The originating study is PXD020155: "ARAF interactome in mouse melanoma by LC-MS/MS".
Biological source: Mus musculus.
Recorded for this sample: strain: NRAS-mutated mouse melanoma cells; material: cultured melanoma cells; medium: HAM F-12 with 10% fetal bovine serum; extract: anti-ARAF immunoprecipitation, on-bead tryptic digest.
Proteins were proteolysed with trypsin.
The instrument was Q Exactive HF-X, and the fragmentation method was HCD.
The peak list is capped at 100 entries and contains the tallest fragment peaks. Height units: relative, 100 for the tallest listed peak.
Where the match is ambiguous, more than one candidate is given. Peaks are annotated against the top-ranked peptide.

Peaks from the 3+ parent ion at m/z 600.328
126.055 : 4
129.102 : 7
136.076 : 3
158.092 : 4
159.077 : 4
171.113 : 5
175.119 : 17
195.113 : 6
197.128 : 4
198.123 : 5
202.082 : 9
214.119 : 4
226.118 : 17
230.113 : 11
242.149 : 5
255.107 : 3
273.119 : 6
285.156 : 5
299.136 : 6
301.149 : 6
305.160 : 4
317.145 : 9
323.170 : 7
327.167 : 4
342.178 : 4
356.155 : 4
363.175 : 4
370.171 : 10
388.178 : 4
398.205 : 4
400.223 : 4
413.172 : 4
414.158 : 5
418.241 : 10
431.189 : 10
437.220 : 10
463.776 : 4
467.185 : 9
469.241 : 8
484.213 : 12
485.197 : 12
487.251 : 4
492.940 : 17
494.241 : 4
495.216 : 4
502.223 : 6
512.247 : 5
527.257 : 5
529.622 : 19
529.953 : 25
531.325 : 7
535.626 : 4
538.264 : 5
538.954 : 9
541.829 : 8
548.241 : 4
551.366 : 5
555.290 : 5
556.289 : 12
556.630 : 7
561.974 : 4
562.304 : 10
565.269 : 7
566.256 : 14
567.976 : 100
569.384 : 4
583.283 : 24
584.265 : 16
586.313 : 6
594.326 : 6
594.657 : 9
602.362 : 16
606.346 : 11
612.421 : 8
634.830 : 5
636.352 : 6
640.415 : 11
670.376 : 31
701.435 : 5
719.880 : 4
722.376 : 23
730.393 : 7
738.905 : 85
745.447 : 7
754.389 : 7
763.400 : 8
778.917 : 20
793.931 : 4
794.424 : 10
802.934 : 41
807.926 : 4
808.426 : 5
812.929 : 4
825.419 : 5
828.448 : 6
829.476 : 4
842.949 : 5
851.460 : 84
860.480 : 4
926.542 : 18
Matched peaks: 175.119 -> y1, 418.241 -> y4, 531.325 -> y5, 602.362 -> y6, 701.435 -> y7, 926.542 -> y10, 463.776 -> y10(2+), 541.829 -> y11(2+), 606.346 -> y12(2+), 670.376 -> y13(2+), 738.905 -> y14(2+), 492.940 -> y14(3+), 802.934 -> y15(2+), 535.626 -> y15(3+), 851.460 -> y16(2+), 567.976 -> y16(3+), 195.113 -> b2, 323.170 -> b3, 437.220 -> b7(2+), 634.830 -> b12(2+), 719.880 -> b14(2+), 763.400 -> b15(2+), 812.929 -> b16(2+), 158.092 -> y1-17, 730.393 -> y14-17(2+), 793.931 -> y15-18(2+), 794.424 -> y15-17(2+), 842.949 -> y16-17(2+), 305.160 -> b3-18, 754.389 -> b15-18(2+), 594.326 -> parent-18(3+), 594.657 -> parent-17(3+), 171.113 -> int AV, 198.123 -> int PQ-28, 226.118 -> int PQ, 242.149 -> int AVA, 363.175 -> int PQH
Proposed sequence: PPQHQERPGAVAIGSVR [99%]
Calculated mass: 1797.9598 Da
Backbone bonds with an ion: 14 of 16
Protein's organism: Mus musculus
Measured neutral mass: 1797.962 Da